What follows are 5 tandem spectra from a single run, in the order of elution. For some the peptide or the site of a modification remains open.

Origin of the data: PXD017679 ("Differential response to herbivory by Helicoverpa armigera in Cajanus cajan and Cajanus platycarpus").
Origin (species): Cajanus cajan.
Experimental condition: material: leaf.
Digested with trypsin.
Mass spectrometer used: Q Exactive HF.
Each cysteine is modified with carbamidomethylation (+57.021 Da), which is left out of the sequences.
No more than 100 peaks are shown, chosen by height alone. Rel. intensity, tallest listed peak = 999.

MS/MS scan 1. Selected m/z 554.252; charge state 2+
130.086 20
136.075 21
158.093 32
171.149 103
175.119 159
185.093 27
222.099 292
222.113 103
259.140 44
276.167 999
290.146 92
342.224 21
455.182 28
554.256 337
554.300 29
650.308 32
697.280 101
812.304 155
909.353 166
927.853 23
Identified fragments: 136.075 imm(Y), 158.093 y1-NH3, 171.149 a2, 175.119 y1, 290.146 y2, 455.182 y7++, 697.280 y5, 812.304 y6, 909.353 y7
Candidate peptides:
1) VVPDEYDDR (0.95)
Chemical formula: C47H70N12O19
Share of listed intensity explained: 31%
Order not shown by the fragments: E5-D7

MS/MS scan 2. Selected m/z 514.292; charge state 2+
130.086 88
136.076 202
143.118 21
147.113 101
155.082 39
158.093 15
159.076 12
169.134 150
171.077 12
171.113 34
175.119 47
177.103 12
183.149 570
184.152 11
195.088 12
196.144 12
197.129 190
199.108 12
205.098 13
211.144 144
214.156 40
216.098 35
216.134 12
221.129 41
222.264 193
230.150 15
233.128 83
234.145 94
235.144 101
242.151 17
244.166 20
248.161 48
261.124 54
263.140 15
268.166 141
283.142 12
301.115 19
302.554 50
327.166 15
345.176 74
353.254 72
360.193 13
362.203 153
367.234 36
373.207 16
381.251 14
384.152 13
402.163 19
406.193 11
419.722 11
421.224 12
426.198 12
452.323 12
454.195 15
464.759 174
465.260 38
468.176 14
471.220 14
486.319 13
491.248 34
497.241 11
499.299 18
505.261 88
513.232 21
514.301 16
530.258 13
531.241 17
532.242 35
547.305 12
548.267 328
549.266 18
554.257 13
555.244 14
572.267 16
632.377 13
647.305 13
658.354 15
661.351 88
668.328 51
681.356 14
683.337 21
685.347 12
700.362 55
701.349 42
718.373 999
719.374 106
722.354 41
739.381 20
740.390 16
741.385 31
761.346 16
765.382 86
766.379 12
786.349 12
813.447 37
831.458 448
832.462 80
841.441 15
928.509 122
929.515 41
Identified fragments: none made
Candidate peptides: unassigned

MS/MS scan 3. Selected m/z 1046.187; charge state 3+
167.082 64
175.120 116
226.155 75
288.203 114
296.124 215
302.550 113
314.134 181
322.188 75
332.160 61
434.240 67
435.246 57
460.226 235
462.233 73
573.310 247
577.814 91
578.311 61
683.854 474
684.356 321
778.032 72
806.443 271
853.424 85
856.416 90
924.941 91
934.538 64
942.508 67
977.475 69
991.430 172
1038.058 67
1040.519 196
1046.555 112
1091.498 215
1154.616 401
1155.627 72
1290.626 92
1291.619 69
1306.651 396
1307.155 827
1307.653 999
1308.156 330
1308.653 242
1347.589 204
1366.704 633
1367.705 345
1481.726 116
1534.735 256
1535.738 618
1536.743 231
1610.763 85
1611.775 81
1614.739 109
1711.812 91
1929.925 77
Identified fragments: none made
Candidate peptides: no peptide assigned

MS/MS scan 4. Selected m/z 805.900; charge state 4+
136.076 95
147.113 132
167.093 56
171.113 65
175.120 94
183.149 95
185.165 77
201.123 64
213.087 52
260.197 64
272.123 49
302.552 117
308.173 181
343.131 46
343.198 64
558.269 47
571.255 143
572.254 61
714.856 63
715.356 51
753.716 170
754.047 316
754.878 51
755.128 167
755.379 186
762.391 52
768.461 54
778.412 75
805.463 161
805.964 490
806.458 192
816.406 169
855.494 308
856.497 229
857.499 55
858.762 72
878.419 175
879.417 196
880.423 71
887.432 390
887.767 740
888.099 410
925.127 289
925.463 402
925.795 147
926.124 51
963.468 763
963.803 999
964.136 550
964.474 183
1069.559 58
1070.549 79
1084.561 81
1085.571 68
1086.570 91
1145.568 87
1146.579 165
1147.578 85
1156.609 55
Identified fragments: none made
Candidate peptides: no peptide assigned

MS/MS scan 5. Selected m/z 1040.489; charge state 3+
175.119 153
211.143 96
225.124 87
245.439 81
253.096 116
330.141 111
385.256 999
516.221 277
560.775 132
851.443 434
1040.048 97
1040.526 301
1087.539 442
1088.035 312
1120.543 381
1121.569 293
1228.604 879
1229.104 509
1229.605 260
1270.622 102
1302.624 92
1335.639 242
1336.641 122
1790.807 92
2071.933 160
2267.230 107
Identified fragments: none made
Candidate peptides: unassigned